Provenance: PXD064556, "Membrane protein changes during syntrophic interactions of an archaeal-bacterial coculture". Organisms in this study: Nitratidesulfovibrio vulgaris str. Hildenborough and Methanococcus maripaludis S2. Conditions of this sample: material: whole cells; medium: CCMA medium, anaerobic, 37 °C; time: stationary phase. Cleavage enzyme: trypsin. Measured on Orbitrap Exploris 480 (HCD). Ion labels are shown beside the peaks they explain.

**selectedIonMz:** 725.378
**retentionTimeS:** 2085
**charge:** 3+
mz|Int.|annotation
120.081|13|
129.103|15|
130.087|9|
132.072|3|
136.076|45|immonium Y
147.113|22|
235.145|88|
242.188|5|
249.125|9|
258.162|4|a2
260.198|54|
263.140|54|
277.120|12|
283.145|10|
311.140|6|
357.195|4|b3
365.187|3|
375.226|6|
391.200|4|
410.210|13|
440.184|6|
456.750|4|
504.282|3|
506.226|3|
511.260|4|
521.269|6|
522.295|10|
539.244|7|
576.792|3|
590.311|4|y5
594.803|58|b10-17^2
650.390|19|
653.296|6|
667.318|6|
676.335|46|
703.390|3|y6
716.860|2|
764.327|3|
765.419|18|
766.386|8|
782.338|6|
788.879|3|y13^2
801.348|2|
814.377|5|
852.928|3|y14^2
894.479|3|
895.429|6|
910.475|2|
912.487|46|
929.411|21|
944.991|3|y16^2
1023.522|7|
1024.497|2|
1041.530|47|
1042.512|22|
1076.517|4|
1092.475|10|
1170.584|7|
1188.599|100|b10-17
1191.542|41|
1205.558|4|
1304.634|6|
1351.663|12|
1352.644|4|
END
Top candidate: WVALKYLESDEHIMNLGR
Match confidence: 90%
Chemical formula: C98H152N26O28S
Calculated monoisotopic mass: 2173.0990 Da
Bonds covered: 6 of 17
Probably co-isolated: VYFEFDKFDLK, charge 2, m/z 725.87; its peaks: 147.113: y1, 260.198: y2, 263.140: b2, 375.226: y3, 410.210: b3, 522.295: y4, 650.390: y5, 765.419: y6, 801.348: b6, 912.487: y7, 1041.530: y8, 1076.517: b8, 1191.542: b9, 1304.634: b10, 1351.663: y10